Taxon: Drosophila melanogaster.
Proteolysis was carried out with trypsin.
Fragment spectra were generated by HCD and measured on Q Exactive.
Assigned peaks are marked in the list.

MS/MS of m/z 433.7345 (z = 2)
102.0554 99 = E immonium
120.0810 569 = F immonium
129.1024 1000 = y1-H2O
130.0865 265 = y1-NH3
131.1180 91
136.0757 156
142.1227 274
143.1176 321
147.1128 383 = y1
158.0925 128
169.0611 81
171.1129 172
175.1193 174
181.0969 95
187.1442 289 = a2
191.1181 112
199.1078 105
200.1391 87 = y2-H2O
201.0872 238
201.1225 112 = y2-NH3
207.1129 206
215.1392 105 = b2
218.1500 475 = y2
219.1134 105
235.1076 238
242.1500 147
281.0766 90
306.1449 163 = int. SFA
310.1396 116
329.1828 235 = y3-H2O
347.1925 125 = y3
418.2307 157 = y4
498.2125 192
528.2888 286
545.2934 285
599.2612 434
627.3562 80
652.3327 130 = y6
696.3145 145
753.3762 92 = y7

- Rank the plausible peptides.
  ITSFAEAK
Conf.: 0.99
Runners-up: none

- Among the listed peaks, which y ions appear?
  y1, y2, y3, y4, y6 and y7.

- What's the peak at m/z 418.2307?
  m/z 418.2307, ion y4, the last 4 residues (AEAK), charge 1+.

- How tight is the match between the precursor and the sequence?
  With a calculated m/z of 433.7345, the error comes to -0.1 ppm.